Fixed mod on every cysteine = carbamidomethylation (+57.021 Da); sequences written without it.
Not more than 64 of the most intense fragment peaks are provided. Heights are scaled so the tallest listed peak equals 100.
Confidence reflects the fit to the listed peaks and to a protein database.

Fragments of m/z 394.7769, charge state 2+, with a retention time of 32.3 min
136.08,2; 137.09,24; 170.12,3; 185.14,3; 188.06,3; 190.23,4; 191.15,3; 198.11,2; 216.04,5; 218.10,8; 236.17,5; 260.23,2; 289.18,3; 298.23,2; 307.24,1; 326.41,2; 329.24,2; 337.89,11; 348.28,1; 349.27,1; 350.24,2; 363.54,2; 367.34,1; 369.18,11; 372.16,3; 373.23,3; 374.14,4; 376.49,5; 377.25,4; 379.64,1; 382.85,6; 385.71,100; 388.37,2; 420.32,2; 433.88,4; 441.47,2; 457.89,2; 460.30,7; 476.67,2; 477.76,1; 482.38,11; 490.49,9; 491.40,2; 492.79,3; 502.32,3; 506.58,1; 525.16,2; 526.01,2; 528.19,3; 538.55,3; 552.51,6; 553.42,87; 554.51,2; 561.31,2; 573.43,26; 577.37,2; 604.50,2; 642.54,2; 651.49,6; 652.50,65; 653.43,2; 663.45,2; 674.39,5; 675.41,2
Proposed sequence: K[+8.0142]VAIALR[+10.0083]
P(correct): 99%
Lower-ranked matches: none
Formula: C23[13C]12H67N5[15N]6O8; Calculated mass: 787.5399 Da; Mass error: -0.8 ppm; Intensity explained: 61%; Bond coverage: 6 of 6; Protein: ATP-dependent protease ATPase subunit HslU (hslU, A6QGF4); Protein's organism: Staphylococcus aureus; Measured neutral mass: 787.539 Da
Peaks accounted for: [(185.14, "y1"), (369.18, "y3"), (482.38, "y4"), (553.42, "y5"), (652.50, "y6"), (236.17, "b2"), (420.32, "b4"), (491.40, "b5"), (604.50, "b6"), (218.10, "b2-H2O"), (289.18, "b3-H2O"), (385.71, "parent-H2O^2"), (554.51, "y5+i"), (653.43, "y6+i")]

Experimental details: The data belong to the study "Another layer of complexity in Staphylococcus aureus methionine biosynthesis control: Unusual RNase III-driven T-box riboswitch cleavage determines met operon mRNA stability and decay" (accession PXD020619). Species sampled: Staphylococcus aureus subsp. aureus str. Newman. Proteins were digested with trypsin. Fragmentation was done with CID. MS2 resolution: low (0.5 m/z tolerance).